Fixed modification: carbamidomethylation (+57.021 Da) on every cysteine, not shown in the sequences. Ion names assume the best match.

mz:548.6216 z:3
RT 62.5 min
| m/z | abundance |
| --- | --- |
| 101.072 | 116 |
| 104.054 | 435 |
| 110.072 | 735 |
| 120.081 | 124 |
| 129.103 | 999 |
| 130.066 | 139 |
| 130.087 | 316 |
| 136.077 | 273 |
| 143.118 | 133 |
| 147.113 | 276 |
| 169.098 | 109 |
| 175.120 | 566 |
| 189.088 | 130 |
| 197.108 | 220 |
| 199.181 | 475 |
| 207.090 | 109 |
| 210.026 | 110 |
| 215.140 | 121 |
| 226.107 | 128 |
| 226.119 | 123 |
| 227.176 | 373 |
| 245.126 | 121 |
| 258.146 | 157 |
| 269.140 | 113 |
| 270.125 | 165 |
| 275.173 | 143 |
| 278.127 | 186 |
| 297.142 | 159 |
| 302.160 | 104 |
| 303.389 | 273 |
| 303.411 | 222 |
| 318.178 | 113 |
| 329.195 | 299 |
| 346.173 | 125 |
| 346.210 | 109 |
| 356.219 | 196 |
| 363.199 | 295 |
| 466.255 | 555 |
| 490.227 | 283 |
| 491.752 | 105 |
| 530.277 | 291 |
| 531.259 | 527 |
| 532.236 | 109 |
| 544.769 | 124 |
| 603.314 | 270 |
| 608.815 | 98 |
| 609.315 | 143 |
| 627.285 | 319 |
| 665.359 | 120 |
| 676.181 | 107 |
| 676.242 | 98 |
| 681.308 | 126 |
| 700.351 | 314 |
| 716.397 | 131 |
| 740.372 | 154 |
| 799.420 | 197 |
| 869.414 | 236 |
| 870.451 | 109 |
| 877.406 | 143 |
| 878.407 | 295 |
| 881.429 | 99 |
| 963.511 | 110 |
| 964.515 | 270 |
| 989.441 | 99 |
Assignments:
| m/z | ion |
|---|---|
| 175.120 | y1 |
| 329.195 | y3 |
| 466.255 | y4 |
| 603.314 | y5 |
| 302.160 | y5(2+) |
| 716.397 | y6 |
| 544.769 | y9(2+) |
| 608.815 | y10(2+) |
| 665.359 | y11(2+) |
| 799.420 | b6 |
| 101.072 | a1 |
| 110.072 | imm H |
| 609.315 | y10(2+)+i |
Peptide call: QWLKDQELHHGPR (very high, 99%)
Precursor mass error: +6.2 ppm; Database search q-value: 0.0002

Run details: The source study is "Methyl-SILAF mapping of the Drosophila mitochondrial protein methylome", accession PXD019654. Species sampled: Drosophila melanogaster. Digestion enzyme: trypsin. Note that fragmentation was by HCD.